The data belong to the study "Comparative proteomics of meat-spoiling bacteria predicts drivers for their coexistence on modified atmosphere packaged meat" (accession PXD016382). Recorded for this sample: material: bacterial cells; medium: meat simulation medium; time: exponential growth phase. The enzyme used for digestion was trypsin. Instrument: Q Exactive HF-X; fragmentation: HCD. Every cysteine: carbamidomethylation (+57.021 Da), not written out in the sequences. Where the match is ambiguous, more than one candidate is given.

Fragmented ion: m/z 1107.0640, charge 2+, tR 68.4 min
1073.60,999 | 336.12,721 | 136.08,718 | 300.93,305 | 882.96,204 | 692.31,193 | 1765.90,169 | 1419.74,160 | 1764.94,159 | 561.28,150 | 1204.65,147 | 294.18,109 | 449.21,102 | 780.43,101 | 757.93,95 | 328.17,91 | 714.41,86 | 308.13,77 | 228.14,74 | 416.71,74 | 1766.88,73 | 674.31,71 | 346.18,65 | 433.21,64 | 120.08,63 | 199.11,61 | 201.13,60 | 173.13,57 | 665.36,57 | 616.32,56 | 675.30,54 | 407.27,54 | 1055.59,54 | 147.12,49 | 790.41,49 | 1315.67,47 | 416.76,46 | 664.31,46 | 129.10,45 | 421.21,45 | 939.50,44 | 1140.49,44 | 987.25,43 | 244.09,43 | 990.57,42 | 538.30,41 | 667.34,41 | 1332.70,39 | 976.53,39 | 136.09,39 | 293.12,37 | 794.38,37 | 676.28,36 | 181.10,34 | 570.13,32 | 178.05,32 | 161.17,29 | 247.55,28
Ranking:
1) DGYIPTFSQMPPTLEEIFK [0.99]
Mods: none
Calculated monoisotopic mass: 2212.0762 Da
Share of listed intensity explained: 68%
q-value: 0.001
Protein: ABC transporter ATP-binding protein (RAK27_06875, A0AAW9K7X0)
Residues: 273-291
Taxon: Carnobacterium maltaromaticum
Order taken from the database: D1-Y3, P5-F7, P11-L14
Interpreted peaks: y1 at 147.12, y2 at 294.18, y3 at 407.27, y5 at 665.36, y9 at 1073.60, y10 at 1204.65, y11 at 1332.70, y12 at 1419.74, y15++ at 882.96, y16++ at 939.50, b3 at 336.12, b4 at 449.21, b7 at 794.38, y1-H2O at 129.10, y9-H2O at 1055.59, y11-NH3 at 1315.67, a3 at 308.13, a4 at 421.21, int PT-H2O at 181.10, int PT at 199.11, int PTF-H2O at 328.17, int PTF at 346.18, int PTFS at 433.21, int PTFSQ at 561.28, int PPTLEE at 667.34, int PTFSQM at 692.31, immonium F at 120.08, immonium Y at 136.08